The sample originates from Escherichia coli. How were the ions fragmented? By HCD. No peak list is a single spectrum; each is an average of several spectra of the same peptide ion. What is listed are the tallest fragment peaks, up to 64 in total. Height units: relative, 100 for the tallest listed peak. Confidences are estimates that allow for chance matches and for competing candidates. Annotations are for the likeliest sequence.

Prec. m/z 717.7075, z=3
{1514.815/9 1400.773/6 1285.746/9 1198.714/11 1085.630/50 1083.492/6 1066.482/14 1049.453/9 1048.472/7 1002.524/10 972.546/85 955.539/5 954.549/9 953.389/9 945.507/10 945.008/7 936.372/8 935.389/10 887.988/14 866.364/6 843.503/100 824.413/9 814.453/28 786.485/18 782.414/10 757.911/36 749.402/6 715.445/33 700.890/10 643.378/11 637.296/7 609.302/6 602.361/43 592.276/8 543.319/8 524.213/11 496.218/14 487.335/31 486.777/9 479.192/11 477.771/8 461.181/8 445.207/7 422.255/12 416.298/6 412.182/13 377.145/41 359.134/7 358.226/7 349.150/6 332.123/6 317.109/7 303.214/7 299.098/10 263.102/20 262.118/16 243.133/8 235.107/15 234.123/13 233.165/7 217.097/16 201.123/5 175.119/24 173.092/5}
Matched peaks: y1 at 175.119, int. SL at 201.123, a2 at 234.123, int. N(deam)F-CO at 235.107, int. LE at 243.133, b2 at 262.118, int. N(deam)F at 263.102, int. NDS-H2O at 299.098, y2 at 303.214, int. NDS at 317.109, a3 at 349.150, y6^2 at 358.226, b3-H2O at 359.134, b3 at 377.145, y3 at 416.298, y8^2 at 422.255, y9-H2O^2 at 477.771, y9^2 at 486.777, y4 at 487.335, a4 at 496.218, b4 at 524.213, y10^2 at 543.319, y5 at 602.361, a5 at 609.302, b5 at 637.296, y12^2 at 643.378, y13^2 at 700.890, y6 at 715.445, y14-NH3^2 at 749.402, y14^2 at 757.911, y7 at 786.485, y15^2 at 814.453, y8 at 843.503, b7 at 866.364, y16^2 at 887.988, b8-H2O at 935.389, b8-NH3 at 936.372, y17^2 at 945.507, y9 at 972.546, y18^2 at 1002.524, b9-H2O at 1048.472, b9-NH3 at 1049.453, b9 at 1066.482, y10 at 1085.630, y11 at 1198.714, y12 at 1285.746, y13 at 1400.773, y14 at 1514.815
Top hit: FNN(deam)FINDSLLEGAIDALKR
ID confidence: 55%
Next best: FN(deam)NFINDSLLEGAIDALKR (45%)
Source protein: 6,7-dimethyl-8-ribityllumazine synthase (ribE, P61714); Location: 22-40; Protein's organism: Escherichia coli